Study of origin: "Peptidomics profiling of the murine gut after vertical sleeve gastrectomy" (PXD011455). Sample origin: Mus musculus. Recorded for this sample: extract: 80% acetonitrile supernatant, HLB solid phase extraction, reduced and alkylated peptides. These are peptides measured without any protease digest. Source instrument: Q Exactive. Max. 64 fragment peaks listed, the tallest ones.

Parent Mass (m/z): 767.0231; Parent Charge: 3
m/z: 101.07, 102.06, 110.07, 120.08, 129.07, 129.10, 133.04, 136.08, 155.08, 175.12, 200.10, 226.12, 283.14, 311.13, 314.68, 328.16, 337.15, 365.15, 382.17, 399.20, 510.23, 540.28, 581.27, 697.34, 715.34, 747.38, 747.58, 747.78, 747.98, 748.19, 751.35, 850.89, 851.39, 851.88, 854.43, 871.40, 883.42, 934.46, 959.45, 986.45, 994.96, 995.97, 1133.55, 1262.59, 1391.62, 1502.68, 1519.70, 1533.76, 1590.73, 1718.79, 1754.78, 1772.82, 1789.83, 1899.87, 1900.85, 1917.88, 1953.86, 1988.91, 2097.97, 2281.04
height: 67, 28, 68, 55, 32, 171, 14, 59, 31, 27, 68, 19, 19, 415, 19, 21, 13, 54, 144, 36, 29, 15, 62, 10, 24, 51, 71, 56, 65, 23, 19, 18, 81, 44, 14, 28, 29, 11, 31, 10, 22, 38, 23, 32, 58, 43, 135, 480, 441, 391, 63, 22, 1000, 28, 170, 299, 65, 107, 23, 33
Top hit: (-17.03)-QAQAQAQAQEETC(+57.02)IMAPRER
How sure: high
Other candidates: nothing close
Calculated monoisotopic mass: 2298.0481 Da
Intensity explained: 71%
Bonds covered: 11 of 19
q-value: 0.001
Protein: Trefoil factor 1 (Tff1, Q08423)
Measured neutral mass: 2298.047 Da
Order taken from the database: Q1-Q3, T12-M15, A16-E19
Marked peaks:
101.07	immonium Q
102.06	immonium E
133.04	immonium C(cam)
155.08	a2
175.12	y1
200.10	AQ internal
283.14	a3
311.13	b3
314.68	y5++
328.16	QAQ internal
365.15	b4-NH3
382.17	b4
399.20	AQAQ internal
510.23	b5
540.28	y4-NH3
581.27	b6
850.89	y14-H2O++
851.39	y14-NH3++
959.45	y16++
986.45	y17-NH3++
994.96	y17++
1133.55	y9
1262.59	y10
1391.62	y11
1502.68	y12-NH3
1519.70	y12
1590.73	y13
1718.79	y14
1789.83	y15
1899.87	y16-H2O
1900.85	y16-NH3
1917.88	y16
1988.91	y17